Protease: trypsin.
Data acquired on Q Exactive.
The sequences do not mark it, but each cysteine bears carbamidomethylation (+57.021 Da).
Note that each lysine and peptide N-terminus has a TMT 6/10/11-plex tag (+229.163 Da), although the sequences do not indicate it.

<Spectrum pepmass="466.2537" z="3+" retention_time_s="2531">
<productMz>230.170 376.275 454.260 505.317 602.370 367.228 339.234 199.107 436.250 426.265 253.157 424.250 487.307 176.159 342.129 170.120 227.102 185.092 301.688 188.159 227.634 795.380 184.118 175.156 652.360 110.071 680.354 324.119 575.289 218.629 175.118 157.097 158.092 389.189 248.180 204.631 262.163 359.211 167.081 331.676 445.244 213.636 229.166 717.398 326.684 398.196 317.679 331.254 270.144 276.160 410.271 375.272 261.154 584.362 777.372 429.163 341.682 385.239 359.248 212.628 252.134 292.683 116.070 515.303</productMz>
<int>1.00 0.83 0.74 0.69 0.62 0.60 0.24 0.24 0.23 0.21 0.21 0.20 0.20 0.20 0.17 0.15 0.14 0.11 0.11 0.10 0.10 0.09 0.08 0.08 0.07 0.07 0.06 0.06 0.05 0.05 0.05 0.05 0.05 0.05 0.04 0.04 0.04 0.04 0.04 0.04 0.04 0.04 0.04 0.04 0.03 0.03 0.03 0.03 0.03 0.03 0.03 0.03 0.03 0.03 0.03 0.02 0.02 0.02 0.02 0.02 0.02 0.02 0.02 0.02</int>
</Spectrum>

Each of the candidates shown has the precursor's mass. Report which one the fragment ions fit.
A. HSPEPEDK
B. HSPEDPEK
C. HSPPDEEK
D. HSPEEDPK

Best fit: B

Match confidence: very strong
Matched peaks:
m/z 230.170: tag ion
m/z 376.275: y1
m/z 454.260: b2
m/z 505.317: y2
m/z 602.370: y3
m/z 367.228: b1
m/z 339.234: a1
m/z 199.107: internal-PE-CO
m/z 436.250: b2-H2O
m/z 426.265: a2
m/z 487.307: y2-H2O
m/z 342.129: internal-PED
m/z 227.102: internal-PE
m/z 185.092: internal-SP
m/z 301.688: y3²⁺
m/z 227.634: b2²⁺
m/z 795.380: b5
m/z 184.118: b1²⁺
m/z 652.360: a4
m/z 110.071: immonium H
m/z 680.354: b4
m/z 324.119: internal-PED-H2O
m/z 218.629: b2-H2O²⁺
m/z 157.097: internal-SP-CO
m/z 389.189: b5-H2O²⁺
m/z 167.081: internal-SP-H2O
m/z 331.676: b4-H2O²⁺
m/z 717.398: y4
m/z 398.196: b5²⁺
m/z 276.160: b3²⁺
m/z 584.362: y3-H2O
m/z 777.372: b5-H2O
m/z 429.163: internal-SPED
m/z 359.248: y1-NH3
m/z 292.683: y3-H2O²⁺